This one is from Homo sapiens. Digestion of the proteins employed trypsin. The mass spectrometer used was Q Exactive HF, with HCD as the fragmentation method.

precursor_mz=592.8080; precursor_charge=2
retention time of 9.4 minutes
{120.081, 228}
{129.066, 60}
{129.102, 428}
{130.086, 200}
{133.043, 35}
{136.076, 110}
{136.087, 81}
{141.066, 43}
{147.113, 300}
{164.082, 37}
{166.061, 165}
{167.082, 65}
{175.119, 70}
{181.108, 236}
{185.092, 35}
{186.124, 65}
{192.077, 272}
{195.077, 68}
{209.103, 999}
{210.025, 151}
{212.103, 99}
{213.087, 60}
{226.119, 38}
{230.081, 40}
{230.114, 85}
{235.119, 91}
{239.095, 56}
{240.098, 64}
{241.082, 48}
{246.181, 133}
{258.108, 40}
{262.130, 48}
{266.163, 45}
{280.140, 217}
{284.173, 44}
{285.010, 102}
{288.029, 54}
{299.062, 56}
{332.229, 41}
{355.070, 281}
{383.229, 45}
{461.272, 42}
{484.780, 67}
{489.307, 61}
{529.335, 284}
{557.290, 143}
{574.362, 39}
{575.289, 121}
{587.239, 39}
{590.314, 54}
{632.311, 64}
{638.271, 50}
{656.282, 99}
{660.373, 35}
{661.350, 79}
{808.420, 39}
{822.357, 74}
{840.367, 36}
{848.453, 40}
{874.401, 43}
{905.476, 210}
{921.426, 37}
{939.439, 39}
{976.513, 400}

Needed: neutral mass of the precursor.
1183.601 Da, calculated as (m/z − 1.00728) × 2.

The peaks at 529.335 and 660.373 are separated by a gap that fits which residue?
The separation is 131.038, consistent with methionine (M) at residue mass 131.040.

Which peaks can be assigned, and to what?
{"int. AG": 129.066, "y1-H2O": 129.102, "y1-NH3": 130.086, "y1": 147.113, "int. PS-H2O": 167.082, "a2": 181.108, "int. PS": 185.092, "b2": 209.103, "y2": 246.181, "b3-H2O": 262.130, "b3": 280.140, "int. PSVV": 383.229, "y5": 529.335, "y11++": 557.290, "b7-H2O": 638.271, "b7": 656.282, "y6": 660.373, "b9-H2O": 822.357, "b9": 840.367, "y8": 848.453, "y9": 905.476, "b10-H2O": 921.426, "b10": 939.439, "y10": 976.513}

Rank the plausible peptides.
AHAGSTMPSVVK
Confidence: 99%

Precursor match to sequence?
Error in ppm: -0.4 (calculated m/z 592.8082).

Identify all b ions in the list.
b2, b3, b7, b9 and b10.

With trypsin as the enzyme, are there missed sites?
There are none.